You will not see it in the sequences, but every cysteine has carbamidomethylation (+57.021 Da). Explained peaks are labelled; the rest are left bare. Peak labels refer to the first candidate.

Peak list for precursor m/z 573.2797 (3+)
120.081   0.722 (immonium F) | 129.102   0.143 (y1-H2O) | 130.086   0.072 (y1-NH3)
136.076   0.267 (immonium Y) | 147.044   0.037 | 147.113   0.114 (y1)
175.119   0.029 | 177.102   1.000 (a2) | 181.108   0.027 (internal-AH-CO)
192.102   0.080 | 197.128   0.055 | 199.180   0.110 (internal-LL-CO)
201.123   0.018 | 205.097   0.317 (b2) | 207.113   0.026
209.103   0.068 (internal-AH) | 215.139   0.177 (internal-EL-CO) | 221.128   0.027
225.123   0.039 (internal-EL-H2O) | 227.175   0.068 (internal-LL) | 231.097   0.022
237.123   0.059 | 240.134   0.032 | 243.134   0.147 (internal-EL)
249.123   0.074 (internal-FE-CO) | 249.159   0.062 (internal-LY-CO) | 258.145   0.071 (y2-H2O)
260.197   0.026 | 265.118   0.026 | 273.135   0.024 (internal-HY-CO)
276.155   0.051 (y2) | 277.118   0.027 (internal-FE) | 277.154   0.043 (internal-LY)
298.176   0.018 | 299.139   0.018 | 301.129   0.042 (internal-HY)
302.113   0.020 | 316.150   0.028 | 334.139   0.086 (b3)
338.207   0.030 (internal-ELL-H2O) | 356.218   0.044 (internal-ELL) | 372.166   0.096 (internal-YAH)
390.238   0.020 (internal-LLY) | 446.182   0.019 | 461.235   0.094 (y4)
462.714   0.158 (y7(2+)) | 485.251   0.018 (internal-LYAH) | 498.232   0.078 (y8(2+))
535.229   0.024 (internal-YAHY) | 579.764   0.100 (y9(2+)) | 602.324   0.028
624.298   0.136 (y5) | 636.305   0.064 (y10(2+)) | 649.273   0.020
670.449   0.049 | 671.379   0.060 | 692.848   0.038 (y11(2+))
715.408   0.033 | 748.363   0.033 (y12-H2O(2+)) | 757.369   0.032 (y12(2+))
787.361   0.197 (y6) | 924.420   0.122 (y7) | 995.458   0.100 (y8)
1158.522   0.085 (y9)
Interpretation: GFELLYAHYYGQEK
Confidence: 0.99
Other candidates: none in contention
Molecular formula: C82H112N18O23
Monoisotopic mass: 1716.8148 Da
Share of listed intensity explained: 88%
Backbone bonds with an ion: 11 of 13
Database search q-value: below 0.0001
Organism: Aliivibrio salmonicida
Measured neutral mass: 1716.817 Da
Residues whose order the peaks leave open: G1-F2, G11-Q12

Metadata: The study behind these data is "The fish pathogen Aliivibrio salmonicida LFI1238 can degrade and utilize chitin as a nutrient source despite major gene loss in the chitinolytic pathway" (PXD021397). The sample was sourced from Aliivibrio salmonicida LFI1238. Sample conditions: strain: LFI1238; medium: minimal medium with 1% beta-chitin as sole carbon source; time: mid-exponential phase. Enzymatic digestion was performed using trypsin. Recorded with HCD fragmentation (instrument: Q Exactive).